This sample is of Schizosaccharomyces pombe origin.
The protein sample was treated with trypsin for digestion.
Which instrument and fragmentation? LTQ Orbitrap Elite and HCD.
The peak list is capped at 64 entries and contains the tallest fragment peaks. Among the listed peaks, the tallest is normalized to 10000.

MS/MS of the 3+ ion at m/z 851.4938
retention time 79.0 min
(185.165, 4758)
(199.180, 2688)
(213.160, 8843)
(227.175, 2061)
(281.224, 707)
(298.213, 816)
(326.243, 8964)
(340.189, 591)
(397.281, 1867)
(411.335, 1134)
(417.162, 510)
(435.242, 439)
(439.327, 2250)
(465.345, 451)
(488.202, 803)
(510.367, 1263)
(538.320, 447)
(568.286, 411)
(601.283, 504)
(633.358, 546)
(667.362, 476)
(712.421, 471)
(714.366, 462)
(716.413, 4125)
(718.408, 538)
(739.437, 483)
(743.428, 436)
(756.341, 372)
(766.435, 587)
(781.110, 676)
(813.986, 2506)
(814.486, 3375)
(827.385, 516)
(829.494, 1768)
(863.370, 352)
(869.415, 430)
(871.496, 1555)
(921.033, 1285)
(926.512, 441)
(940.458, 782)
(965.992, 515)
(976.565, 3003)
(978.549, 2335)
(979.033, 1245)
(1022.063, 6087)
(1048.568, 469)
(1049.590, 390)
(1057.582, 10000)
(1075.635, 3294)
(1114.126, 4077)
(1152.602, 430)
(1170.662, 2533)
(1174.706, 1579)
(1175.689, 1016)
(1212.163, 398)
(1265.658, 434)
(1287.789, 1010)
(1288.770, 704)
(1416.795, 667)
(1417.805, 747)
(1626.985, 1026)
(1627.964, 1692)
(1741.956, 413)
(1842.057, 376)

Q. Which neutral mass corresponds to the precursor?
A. In daltons, 2551.460, from (m/z − 1.00728) × 3.

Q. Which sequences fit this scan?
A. LVLIASDVDPIELVVFLPALC(cam)KK 0.99

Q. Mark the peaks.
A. y3 (435.242), y6 (716.413), y7 (829.494), y8 (976.565), y9 (1075.635), y9^2 (538.320), y10 (1174.706), y11 (1287.789), y14 (1626.985), y14^2 (813.986), y15^2 (871.496), y16^2 (921.033), y17^2 (978.549), y18^2 (1022.063), y19^2 (1057.582), y20^2 (1114.126), y21^2 (1170.662), b2 (213.160), b3 (326.243), b4 (439.327), b5 (510.367), b7 (712.421), b9 (926.512), y19-H2O^2 (1048.568), a2 (185.165), a4 (411.335), int(LI-CO) (199.180), int(LI) (227.175), int(LIA) (298.213), int(PIE) (340.189), int(VLIA) (397.281), int(SDVD) (417.162), y14^2 isotope (814.486)

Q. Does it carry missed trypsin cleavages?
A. Missed cleavages: 1; C-terminal to K22.

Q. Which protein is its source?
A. Large ribosomal subunit protein eL8 (rpl8, O13672), residues 150 to 172.

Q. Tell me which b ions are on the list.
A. b2, b3, b4, b5, b7 and b9.